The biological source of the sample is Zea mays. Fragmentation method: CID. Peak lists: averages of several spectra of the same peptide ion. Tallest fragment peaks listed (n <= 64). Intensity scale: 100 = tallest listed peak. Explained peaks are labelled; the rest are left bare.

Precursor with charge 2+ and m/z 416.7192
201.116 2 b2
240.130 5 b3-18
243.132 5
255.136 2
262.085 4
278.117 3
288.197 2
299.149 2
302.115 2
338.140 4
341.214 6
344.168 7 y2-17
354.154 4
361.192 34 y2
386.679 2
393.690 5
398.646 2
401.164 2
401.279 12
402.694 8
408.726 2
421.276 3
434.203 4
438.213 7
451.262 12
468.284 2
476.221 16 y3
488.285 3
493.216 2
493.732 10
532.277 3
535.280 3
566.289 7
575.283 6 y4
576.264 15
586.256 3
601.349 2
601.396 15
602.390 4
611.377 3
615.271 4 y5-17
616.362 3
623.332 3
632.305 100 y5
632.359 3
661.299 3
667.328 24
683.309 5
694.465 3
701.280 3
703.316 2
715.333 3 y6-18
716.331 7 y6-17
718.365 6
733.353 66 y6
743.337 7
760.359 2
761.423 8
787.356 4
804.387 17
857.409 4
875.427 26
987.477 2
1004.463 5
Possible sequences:
- VTGVDWR (0.99)
PTMs: none; Formula: C37H57N11O11; Backbone bonds with an ion: 5 of 6